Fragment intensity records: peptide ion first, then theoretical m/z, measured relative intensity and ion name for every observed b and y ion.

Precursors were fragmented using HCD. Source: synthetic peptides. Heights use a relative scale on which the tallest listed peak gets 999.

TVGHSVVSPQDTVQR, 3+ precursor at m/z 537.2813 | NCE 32
175.119	86	y_1+
201.123	53	b_2+
201.627	4	y_3++
241.622	4	b_5++
252.150	7	y_4++
258.145	4	b_3+
291.156	18	b_6++
303.178	119	y_2+
309.664	5	y_5++
340.690	14	b_7++
373.693	21	y_6++
384.206	39	b_8++
395.204	85	b_4+
402.246	140	y_3+
422.220	999	y_7++
432.732	50	b_9++
465.736	92	y_8++
482.236	127	b_5+
496.762	6	b_10++
503.294	348	y_4+
581.304	252	b_6+
604.799	10	b_12++
618.321	884	y_5+
676.849	4	y_12++
680.373	223	b_7+
705.360	17	y_13++
746.379	331	y_6+
767.405	278	b_8+
843.432	287	y_7+
864.457	5	b_9+
930.464	66	y_8+
992.516	6	b_10+
1029.532	10	y_9+
1107.543	4	b_11+
1128.601	2	y_10+
1215.633	9	y_11+

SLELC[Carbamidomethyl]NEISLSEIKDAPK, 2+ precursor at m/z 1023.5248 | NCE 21
244.166	669	y_2+
315.203	432	y_3+
330.166	310	b_3+
430.230	239	y_4+
558.325	247	y_5+
671.409	130	y_6+
802.403	405	y_14++
846.366	361	b_7+
858.945	808	y_15++
887.483	376	y_8+
901.946	145	b_16++
923.467	827	y_16++
959.450	381	b_8+
1046.482	212	b_9+
1087.599	999	y_10+
1159.566	183	b_10+
1200.683	312	y_11+
1443.769	319	y_13+
1488.725	161	b_13+
1603.800	360	y_14+
1731.847	516	b_15+
1802.884	508	b_16+

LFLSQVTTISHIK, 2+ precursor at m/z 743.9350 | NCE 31
147.113	114	y_1+
260.197	67	y_2+
261.160	999	b_2+
374.244	135	b_3+
397.256	130	y_3+
461.276	65	b_4+
484.288	340	y_4+
513.801	23	y_9++
557.317	155	y_10++
589.334	50	b_5+
597.372	113	y_5+
613.859	103	y_11++
687.393	49	y_12++
688.403	34	b_6+
698.420	196	y_6+
799.467	735	y_7+
898.536	545	y_8+
1026.594	232	y_9+
1113.626	712	y_10+
1226.710	356	y_11+
1340.757	16	b_12+
1373.779	24	y_12+

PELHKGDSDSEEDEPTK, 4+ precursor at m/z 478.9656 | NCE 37
147.113	263	y_1+
173.110	86	y_3++
227.103	383	b_2+
239.126	21	b_4++
248.160	338	y_2+
340.187	95	b_3+
345.213	999	y_3+
356.165	29	b_10+++
389.198	37	b_7++
432.714	130	b_8++
474.256	137	y_4+
477.246	104	b_4+
490.228	214	b_9++
525.225	79	y_14+++
533.744	196	b_10++
589.283	388	y_5+
598.265	118	b_11++
605.341	42	b_5+
662.786	23	b_12++
718.325	293	y_6+
777.389	52	b_7+
847.368	28	y_7+
864.421	67	b_8+
979.448	33	b_9+

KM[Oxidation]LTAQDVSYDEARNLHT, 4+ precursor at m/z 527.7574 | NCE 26
120.066	31	y_1+
129.066	15	y_2++
257.124	45	y_2+
276.138	15	b_2+
281.157	8	b_5++
345.186	51	b_6++
389.222	40	b_3+
402.523	32	y_10+++
402.700	100	b_7++
420.720	40	y_7++
435.546	27	y_11+++
452.234	13	b_8++
478.233	76	y_8++
490.269	82	b_4+
495.750	23	b_9++
516.574	21	y_13+++
559.765	219	y_9++
561.307	197	b_5+
603.281	999	y_10++
652.815	196	y_11++
689.365	47	b_6+
710.329	393	y_12++
774.358	31	y_13++
804.392	259	b_7+
840.432	12	y_7+
955.459	14	y_8+

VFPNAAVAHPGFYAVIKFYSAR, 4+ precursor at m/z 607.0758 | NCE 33
175.119	222	y_1+
247.144	349	b_2+
333.188	87	y_3+
386.211	165	y_6++
442.753	66	y_7++
458.240	56	b_4+
496.251	248	y_4+
506.942	261	y_13+++
609.330	145	y_16+++
609.338	145	y_10++
633.009	145	y_17+++
643.320	732	y_5+
656.688	206	y_18+++
682.872	89	y_11++
694.702	286	y_19+++
711.382	170	y_12++
727.053	552	y_20+++
727.382	718	b_20+++
759.909	999	y_13++
771.415	465	y_6+
828.438	258	y_14++
863.957	213	y_15++
884.499	355	y_7+
913.491	184	y_16++
949.010	187	y_17++
983.567	96	y_8+
984.528	213	y_18++
1041.550	95	y_19++
1054.604	143	y_9+
1518.810	203	y_13+

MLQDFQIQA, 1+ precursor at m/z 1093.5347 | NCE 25
331.198	128	y_3+
373.190	140	b_3+
488.217	445	b_4+
635.286	693	b_5+
763.344	909	b_6+
876.428	999	b_7+
1004.487	307	b_8+

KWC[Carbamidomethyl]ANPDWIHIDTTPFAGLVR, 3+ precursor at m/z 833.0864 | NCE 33
175.119	508	y_1+
475.212	127	b_3+
654.801	185	b_10++
660.292	168	b_5+
663.862	426	y_12++
711.343	123	b_11++
759.451	847	y_7+
860.499	267	y_8+
872.372	212	b_7+
919.483	350	y_16++
961.547	445	y_9+
976.505	170	y_17++
1012.023	150	y_18++
1058.451	188	b_8+
1076.573	999	y_10+
1092.039	144	y_19++
1171.535	504	b_9+
1189.658	757	y_11+
1326.716	441	y_12+

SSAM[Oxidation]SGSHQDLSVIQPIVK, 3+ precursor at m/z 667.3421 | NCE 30
147.113	191	y_1+
175.071	361	b_2+
246.108	210	b_3+
246.181	237	y_2+
349.234	70	y_6++
359.265	25	y_3+
381.148	37	b_8++
393.144	149	b_4+
398.768	25	y_7++
442.284	14	y_8++
456.318	999	y_4+
480.176	38	b_5+
502.691	235	b_10++
559.233	101	b_11++
584.377	282	y_5+
602.749	82	b_12++
652.283	35	b_13++
688.898	115	y_12++
697.461	675	y_6+
732.414	37	y_13++
760.925	202	y_14++
761.288	24	b_8+
796.529	260	y_7+
804.441	580	y_15++
877.959	327	y_16++
883.561	575	y_8+
913.477	328	y_17++
956.993	36	y_18++
996.645	97	y_9+
1004.374	93	b_10+
1111.672	117	y_10+
1117.458	50	b_11+
1204.490	40	b_12+
1239.731	43	y_11+
1303.558	34	b_13+